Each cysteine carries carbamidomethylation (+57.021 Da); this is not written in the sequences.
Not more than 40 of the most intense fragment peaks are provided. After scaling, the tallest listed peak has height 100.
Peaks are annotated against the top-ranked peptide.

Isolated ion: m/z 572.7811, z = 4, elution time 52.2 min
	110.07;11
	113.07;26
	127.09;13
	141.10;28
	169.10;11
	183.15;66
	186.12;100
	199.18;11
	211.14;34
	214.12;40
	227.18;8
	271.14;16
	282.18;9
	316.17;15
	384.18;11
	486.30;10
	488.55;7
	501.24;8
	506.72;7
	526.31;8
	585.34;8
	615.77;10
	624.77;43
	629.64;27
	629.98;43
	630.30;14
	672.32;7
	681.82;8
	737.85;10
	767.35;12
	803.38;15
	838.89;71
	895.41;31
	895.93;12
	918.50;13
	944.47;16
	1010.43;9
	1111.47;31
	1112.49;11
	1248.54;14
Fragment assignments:
ion	m/z
y5	501.24
y7 +HE	767.35
y7++	384.18
y9 +GA	895.41
y10 +D	1010.43
y11 +T	1111.47
y12 +H	1248.54
y12++	624.77
y14++ +LL	737.85
y15++ +M	803.38
y16++ +A	838.89
y18+++ +PI	629.64
b2 +NV	214.12
b3 +G	271.14
y12-H2O++	615.77
y13-H2O++	672.32
a2	186.12
PI-CO internal	183.15
LL-CO internal	199.18
PI internal	211.14
LL internal	227.18
PIA internal	282.18
IAM internal	316.17
PIAML internal	526.31
Imm-H	110.07
y18+++ 13C	629.98
Interpretation: NVGMPIAMLLHTDGAHERPGGD [0.99]
Calculated monoisotopic mass: 2287.0838 Da
Error: +5.0 ppm
Species: Homo sapiens
Neutral mass: 2287.095 Da

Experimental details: Organism: Homo sapiens. Dissociation method: HCD.